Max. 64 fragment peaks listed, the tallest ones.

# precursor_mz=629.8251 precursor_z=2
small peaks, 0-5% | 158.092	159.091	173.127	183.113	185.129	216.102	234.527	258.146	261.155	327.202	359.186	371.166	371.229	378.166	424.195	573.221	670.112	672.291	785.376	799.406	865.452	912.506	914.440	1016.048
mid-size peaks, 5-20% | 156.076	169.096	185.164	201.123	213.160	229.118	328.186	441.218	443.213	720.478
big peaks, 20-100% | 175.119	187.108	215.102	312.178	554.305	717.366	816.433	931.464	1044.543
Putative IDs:
1. DVLDVYIEHR	99%
Modified residues: none; Calculated mass: 1257.6354 Da; Precursor mass error: +0.2 ppm; Bonds covered: 8 of 9; From protein: DNA replication licensing factor MCM7 (MCM7, P33993); Protein positions: 97-106; Stretches of unproven order: D1-V2
Peak labels:
a2: 187.108
y7: 931.464
y5: 717.366
b2: 215.102
y6: 816.433
y2: 312.178
y8: 1044.543
y1: 175.119
y4: 554.305
b4: 443.213
y3: 441.218
b3: 328.186
int(LD): 229.118
int(VL-CO): 185.164
int(VL): 213.160
int(LD-CO): 201.123
y7-NH3: 914.440
int(DVY): 378.166
y6-NH3: 799.406
y5²⁺: 359.186
y1-NH3: 158.092
y3-NH3: 424.195

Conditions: Sample origin: Homo sapiens. Sample conditions: material: cells; extract: streptavidin pull-down of biotinylated proteins. The digestion used trypsin. Recorded on Q Exactive HF. These are deconvoluted peaks, so an ion of higher charge, the precursor included, can appear at its 1+ m/z.